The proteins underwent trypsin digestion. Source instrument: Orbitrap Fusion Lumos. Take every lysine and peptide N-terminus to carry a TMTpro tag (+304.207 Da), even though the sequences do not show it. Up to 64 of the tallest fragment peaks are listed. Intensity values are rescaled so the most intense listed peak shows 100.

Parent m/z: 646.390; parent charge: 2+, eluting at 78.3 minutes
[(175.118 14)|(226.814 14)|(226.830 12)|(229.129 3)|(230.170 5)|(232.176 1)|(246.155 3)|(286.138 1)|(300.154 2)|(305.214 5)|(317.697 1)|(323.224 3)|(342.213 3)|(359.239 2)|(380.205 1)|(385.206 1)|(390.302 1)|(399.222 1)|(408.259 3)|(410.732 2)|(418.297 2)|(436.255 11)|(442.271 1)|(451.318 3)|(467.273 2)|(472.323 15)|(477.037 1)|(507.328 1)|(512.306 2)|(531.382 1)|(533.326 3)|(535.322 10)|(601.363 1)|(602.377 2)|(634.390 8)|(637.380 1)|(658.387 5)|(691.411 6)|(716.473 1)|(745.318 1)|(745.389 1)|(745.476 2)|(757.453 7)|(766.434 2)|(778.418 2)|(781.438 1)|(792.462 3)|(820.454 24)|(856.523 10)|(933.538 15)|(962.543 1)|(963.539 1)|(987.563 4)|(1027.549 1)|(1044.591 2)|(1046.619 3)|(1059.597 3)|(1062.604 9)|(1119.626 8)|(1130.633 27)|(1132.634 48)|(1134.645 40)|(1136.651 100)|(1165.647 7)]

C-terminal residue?
Arginine, written R.

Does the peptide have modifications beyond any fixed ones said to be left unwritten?
No, there is none to report.

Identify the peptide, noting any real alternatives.
MVVGELLAR
Confidence in the match: 0.99
Lower-ranked matches: none

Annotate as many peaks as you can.
175.118 is y1 | 246.155 is y2 | 359.239 is y3 | 472.323 is y4 | 601.363 is y5 | 658.387 is y6 | 757.453 is y7 | 856.523 is y8 | 436.255 is b1 | 535.322 is b2 | 634.390 is b3 | 691.411 is b4 | 820.454 is b5 | 933.538 is b6 | 1046.619 is b7 | 229.129 is y2-NH3 | 342.213 is y3-NH3 | 408.259 is a1 | 507.328 is a2 | 792.462 is a5 | 637.380 is precursor-H2O++ | 286.138 is internal VGE | 300.154 is internal GEL | 385.206 is internal VVGE | 399.222 is internal VGEL | 305.214 is tag ion

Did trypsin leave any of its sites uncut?
No, none.

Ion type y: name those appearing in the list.
y1, y2, y3, y4, y5, y6, y7 and y8.

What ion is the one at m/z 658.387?
The identity of the m/z 658.387 peak is y6: the last 6 residues (GELLAR), charge 1+.

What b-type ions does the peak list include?
b1, b2, b3, b4, b5, b6 and b7.